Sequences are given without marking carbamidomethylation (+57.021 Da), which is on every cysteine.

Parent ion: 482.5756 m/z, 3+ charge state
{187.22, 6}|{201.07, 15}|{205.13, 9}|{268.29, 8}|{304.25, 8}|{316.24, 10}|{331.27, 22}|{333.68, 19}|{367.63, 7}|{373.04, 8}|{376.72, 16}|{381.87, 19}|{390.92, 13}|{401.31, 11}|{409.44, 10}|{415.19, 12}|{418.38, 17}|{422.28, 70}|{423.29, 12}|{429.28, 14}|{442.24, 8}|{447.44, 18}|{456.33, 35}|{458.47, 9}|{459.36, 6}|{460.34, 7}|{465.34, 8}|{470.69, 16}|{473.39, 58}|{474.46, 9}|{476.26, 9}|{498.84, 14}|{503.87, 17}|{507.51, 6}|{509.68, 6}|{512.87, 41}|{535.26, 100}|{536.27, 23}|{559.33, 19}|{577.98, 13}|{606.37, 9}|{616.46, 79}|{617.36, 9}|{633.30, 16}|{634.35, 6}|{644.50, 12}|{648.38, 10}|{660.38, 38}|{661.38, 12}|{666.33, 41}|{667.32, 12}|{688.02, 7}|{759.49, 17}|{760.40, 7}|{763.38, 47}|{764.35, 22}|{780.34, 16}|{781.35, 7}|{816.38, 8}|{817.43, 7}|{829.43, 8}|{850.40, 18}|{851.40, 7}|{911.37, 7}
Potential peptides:
- ASKQDSYMLGFAK [99%]
Modified residues: none
Monoisotopic mass: 1444.7021 Da
Explained intensity: 43%
Order not fixed by the main ion series: K3-S6, G10-K13
Peak annotations: 201.07 (y2-17), 268.29 (y5(2+)), 333.68 (y6(2+)), 381.87 (b7-18(2+)), 390.92 (b7(2+)), 415.19 (b4 or y7(2+)), 422.28 (y4), 423.29 (y4+i), 456.33 (b8(2+)), 503.87 (b9-18(2+)), 512.87 (b9(2+)), 535.26 (y5), 536.27 (y5+i), 644.50 (y11(2+)), 666.33 (y6), 667.32 (y6+i), 688.02 (y12(2+)), 780.34 (b7), 781.35 (b7+i), 829.43 (y7), 911.37 (b8)

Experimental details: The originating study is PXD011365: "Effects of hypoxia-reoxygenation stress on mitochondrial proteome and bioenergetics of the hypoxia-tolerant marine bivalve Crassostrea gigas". This one is from Magallana gigas. Sample conditions: material: gill mitochondria; extract: phosphoprotein-enriched mitochondrial proteins. The proteins had been digested by trypsin. Fragment tolerance: 0.5 m/z.